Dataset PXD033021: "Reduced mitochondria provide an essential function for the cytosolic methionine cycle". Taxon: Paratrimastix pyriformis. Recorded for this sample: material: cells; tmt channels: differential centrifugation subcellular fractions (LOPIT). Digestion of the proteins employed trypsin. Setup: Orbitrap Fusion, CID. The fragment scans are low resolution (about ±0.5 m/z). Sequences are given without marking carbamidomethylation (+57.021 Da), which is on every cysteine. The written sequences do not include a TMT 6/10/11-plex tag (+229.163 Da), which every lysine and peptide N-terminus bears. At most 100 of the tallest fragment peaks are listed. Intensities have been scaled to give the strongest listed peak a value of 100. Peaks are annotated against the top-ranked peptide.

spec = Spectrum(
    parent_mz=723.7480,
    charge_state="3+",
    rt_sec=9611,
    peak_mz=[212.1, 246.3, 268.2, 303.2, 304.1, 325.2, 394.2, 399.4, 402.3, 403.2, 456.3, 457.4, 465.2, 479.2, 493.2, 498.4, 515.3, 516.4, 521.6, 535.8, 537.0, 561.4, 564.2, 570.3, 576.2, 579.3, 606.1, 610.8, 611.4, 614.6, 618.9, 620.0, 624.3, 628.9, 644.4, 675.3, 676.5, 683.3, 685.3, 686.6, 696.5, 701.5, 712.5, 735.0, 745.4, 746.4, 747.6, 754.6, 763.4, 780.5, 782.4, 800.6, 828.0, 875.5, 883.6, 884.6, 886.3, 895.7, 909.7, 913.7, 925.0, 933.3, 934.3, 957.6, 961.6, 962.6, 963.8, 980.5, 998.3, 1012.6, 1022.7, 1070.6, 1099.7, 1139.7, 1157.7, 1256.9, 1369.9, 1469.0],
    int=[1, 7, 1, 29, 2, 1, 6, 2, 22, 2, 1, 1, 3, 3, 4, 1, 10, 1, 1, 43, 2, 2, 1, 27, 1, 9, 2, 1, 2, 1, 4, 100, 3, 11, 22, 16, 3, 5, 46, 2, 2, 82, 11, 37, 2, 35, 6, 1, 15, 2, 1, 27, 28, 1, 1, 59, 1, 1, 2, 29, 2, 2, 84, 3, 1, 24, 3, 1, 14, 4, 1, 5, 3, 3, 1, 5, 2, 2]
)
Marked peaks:
y2 +AR: 246.3
y3 +G: 303.2
y4 +V: 402.3
y5 +L: 515.3
y6 +E: 644.4
y7 +G: 701.5
y8 +V: 800.6
y9 +L: 913.7
y10 +V: 1012.6
y11 +S: 1099.7
y14++ +PNL: 712.5
b4: 675.3
b5 +A: 746.4
b7 +PN: 957.6
b8 +L: 1070.6
b8++: 535.8
b9++ +S: 579.3
b10 +V: 1256.9
b10++: 628.9
b11++ +L: 685.3
b12++ +V: 735.0
b13++ +G: 763.4
b14++ +E: 828.0
b15++ +L: 884.6
b16++ +V: 934.3
b17++ +G: 962.6
b18++ +A: 998.3
y7-H2O: 683.3
b9-H2O: 1139.7
b9-H2O++: 570.3
b10-H2O++: 620.0
y4 M+1: 403.2
y5 M+1: 516.4
Top candidate: M(+15.99)QAVAPNLSVLVGELVGAR, probability 99%
Chemical formula: C92[13C]4H166N25[15N]O28S
Theoretical neutral mass: 2168.2190 Da
Mass error: +1.5 ppm
Bonds covered: 14 of 18
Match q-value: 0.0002
From protein: Nucleolar protein 58 (PAPYR_4660, A0ABQ8URK7)
Location: 273-291
Organism: Paratrimastix pyriformis
Residues the ladder does not order: M1-V4, P6-N7